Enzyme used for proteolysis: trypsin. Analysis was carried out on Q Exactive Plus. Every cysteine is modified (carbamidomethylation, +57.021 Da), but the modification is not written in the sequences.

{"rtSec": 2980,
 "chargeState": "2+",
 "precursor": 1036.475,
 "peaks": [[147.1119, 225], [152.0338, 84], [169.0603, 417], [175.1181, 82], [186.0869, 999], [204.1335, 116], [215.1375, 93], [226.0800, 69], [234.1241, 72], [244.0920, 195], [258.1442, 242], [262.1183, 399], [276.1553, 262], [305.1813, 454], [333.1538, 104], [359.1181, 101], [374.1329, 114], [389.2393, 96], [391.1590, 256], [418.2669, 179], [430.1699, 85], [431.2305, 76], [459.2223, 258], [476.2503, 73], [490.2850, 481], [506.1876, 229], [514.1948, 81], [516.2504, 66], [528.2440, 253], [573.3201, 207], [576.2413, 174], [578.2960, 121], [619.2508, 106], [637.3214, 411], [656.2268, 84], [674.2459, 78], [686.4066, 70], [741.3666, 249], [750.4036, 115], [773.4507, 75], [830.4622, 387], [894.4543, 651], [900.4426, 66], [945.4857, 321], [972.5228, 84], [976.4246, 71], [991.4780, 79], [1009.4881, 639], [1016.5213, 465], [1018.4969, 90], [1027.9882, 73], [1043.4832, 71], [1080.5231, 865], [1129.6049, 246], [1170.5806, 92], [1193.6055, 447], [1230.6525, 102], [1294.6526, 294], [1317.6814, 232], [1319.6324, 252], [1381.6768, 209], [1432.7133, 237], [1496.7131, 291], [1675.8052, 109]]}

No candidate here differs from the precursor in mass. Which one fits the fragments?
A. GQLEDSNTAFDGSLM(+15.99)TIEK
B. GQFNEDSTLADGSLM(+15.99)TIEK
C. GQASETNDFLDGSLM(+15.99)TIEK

Best fit: B
b and y ion matches: 9 for A, 16 for B and 9 for C.

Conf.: high
Fragment assignments: {"147.1119": "y1", "276.1553": "y2", "389.2393": "y3", "490.2850": "y4", "637.3214": "y5", "750.4036": "y6", "894.4543": "y8", "1009.4881": "y9", "1080.5231": "y10", "1193.6055": "y11", "1294.6526": "y12", "1381.6768": "y13", "1496.7131": "y14", "186.0869": "b2", "333.1538": "b3", "576.2413": "b5", "258.1442": "y2-H2O", "573.3201": "y5-CH4SO", "686.4066": "y6-CH4SO", "830.4622": "y8-CH4SO", "945.4857": "y9-CH4SO", "991.4780": "y9-H2O", "1016.5213": "y10-CH4SO", "1129.6049": "y11-CH4SO", "1230.6525": "y12-CH4SO", "1317.6814": "y13-CH4SO", "1432.7133": "y14-CH4SO", "1675.8052": "y16-CH4SO", "169.0603": "b2-NH3", "430.1699": "b4-NH3", "674.2459": "b6-NH3", "215.1375": "TL internal", "226.0800": "NE-H2O internal", "234.1241": "FN-CO internal", "244.0920": "NE internal", "262.1183": "FN internal", "359.1181": "NED internal", "391.1590": "FNE internal", "506.1876": "FNED internal"}